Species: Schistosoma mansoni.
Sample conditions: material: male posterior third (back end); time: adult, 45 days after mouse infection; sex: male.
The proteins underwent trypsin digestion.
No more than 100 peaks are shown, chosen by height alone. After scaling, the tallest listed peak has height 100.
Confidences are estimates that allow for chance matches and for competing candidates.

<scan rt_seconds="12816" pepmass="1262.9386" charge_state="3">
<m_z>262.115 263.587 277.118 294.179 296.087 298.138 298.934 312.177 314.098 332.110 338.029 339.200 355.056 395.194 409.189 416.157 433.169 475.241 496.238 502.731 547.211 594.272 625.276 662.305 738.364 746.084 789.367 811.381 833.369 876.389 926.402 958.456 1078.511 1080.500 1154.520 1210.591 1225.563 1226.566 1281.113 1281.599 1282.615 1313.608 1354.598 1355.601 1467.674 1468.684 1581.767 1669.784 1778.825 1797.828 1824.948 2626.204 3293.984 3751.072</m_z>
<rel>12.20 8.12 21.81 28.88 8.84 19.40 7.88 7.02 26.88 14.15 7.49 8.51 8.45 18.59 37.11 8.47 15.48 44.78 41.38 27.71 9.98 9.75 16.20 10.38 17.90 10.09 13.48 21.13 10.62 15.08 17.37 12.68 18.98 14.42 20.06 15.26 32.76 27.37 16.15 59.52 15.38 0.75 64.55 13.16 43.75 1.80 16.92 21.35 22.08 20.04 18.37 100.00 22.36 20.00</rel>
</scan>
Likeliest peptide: ALAEQAM[Oxidation]INFLNSETDQVQSLLEFTTSQADYHR
Confidence: 90%
Elemental formula: C163H252N44O58S; Theoretical neutral mass: 3785.7843 Da; Precursor error: +2.6 ppm; Cleavages seen: 9 of 32; Precursor neutral mass: 3785.794 Da
Ions assigned: 312.18 y2, 416.16 internal-DYH, 475.24 y3, 496.24 b5-17, 789.37 y6, 876.39 y7, 958.46 b9, 1078.51 y9, 1225.56 y10, 1226.57 y10 isotope, 1354.60 y11, 1355.60 y11 isotope, 1467.67 y12, 1468.68 y12 isotope, 1778.83 y15-17, 1797.83 b32-18^2+